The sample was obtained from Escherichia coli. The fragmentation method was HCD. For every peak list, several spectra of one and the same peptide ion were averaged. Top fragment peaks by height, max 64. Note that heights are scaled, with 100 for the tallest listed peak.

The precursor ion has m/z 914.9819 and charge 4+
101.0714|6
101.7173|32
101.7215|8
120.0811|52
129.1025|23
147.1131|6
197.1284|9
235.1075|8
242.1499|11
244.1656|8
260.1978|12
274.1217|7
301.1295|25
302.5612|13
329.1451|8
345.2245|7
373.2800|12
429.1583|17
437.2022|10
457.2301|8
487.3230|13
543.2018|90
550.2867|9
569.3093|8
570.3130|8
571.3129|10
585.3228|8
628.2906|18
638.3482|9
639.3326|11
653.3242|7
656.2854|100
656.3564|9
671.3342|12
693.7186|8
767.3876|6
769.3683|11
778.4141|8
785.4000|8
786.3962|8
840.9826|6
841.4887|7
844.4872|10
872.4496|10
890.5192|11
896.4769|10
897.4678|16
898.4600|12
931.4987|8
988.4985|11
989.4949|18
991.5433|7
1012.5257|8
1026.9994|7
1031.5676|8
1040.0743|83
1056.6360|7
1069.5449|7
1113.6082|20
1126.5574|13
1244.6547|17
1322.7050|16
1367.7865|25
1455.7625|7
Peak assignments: 101.0714 = a1, 120.0811 = F immonium, 129.1025 = y1-H2O, 147.1131 = y1, 242.1499 = b2, 585.3228 = b5, 638.3482 = b6-H2O, 639.3326 = b6-NH3, 656.3564 = b6, 693.7186 = y20+++, 767.3876 = b7-H2O, 785.4000 = b7, 786.3962 = b7 13C, 840.9826 = y16++, 841.4887 = y16++ 13C, 844.4872 = y8, 890.5192 = y17++, 991.5433 = y19++, 1031.5676 = y20-NH3++, 1040.0743 = y20++, 1056.6360 = y10, 1113.6082 = y21++, 1244.6547 = y23++, 1322.7050 = y25++, 1367.7865 = y13
ID: QLETLAEQ[Deamidated]VGVDFFPSDVGQKPVDIVNAALKEAK (prob. 90%)
Mods: deamidation on Q8 | Elemental formula: C164H262N40O54 | Calculated mass: 3655.8985 Da | Intensity explained: 39% | Protein: Signal recognition particle protein (ffh, P0AGD7) | Residues: 147-180